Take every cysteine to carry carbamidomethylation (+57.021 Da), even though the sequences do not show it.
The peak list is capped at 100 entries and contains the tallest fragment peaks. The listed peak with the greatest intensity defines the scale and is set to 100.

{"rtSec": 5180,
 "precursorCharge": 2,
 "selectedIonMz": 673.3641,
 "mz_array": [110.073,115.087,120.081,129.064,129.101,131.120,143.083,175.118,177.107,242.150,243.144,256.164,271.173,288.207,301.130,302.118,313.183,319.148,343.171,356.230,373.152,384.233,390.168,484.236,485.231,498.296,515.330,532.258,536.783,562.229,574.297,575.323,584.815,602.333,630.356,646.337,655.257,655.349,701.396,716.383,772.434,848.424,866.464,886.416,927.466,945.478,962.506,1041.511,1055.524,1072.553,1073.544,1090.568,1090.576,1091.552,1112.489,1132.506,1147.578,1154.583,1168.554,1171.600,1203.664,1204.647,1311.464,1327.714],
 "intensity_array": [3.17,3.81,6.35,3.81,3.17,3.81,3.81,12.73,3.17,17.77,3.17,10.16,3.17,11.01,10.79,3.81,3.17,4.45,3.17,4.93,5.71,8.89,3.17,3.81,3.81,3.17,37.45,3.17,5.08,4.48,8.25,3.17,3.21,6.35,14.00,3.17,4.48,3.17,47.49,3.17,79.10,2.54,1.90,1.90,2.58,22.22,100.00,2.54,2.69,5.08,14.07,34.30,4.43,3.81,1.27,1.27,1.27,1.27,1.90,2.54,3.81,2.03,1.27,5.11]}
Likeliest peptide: AALQW(kyn)AADNLLR (fairly high)
Monoisotopic mass: 1344.7150 Da
Precursor error: -1.0 ppm
Matched intensity: 76%
Precursor neutral mass: 1344.714 Da
Peaks accounted for:
- a(2), 115.087
- b(2), 143.083
- y(1), 175.118
- int. LQ, 242.150
- b(3), 256.164
- y(2)-17, 271.173
- y(2), 288.207
- y(4)-17, 498.296
- y(4), 515.330
- y(9)-18(2+), 536.783
- b(5), 574.297
- y(10)(2+), 602.333
- y(5), 630.356
- y(6), 701.396
- b(7), 716.383
- y(7), 772.434
- y(8)-17, 945.478
- y(8), 962.506
- b(10)-17, 1041.511
- y(9)-18, 1072.553
- y(9)-17, 1073.544
- y(9), 1090.568
- b(11)-17, 1154.583
- b(11), 1171.600
- y(10), 1203.664

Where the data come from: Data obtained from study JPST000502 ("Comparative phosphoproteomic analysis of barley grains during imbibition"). Sample conditions: organism: Hordeum vulgare; strain: Golden Promise; material: embryo; extract: phosphopeptide enrichment (HAMMOC, titania). Digested with trypsin. Acquisition was done on TripleTOF 5600.